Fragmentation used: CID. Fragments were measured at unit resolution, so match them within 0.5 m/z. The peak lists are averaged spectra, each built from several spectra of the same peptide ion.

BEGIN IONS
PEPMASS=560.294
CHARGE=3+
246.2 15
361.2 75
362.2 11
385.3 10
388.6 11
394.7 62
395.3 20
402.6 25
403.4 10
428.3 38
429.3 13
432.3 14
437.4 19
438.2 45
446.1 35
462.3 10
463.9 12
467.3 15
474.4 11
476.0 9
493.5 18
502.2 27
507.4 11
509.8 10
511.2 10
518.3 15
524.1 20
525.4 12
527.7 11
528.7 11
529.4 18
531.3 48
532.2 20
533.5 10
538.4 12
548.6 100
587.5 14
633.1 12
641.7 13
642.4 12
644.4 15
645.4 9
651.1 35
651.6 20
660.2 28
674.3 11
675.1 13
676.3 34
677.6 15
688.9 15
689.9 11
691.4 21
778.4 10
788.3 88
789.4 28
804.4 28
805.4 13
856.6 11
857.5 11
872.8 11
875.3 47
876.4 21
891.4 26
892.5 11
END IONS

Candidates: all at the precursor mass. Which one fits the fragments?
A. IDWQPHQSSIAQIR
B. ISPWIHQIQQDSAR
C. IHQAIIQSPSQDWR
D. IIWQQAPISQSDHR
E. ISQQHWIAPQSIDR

The answer is C.

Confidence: almost certain, 99%
Peak identities: 361.2 (y2); 691.4 (y5); 788.3 (y6); 394.7 (y6++); 875.3 (y7); 438.2 (y7++); 502.2 (y8++); 651.1 (y11++); 676.3 (b6); 804.4 (b7); 402.6 (b7++); 891.4 (b8); 446.1 (b8++); 538.4 (b10++); 362.2 (y2 isotope); 789.4 (y6 isotope); 805.4 (b7 isotope); 876.4 (y7 isotope); 892.5 (b8 isotope)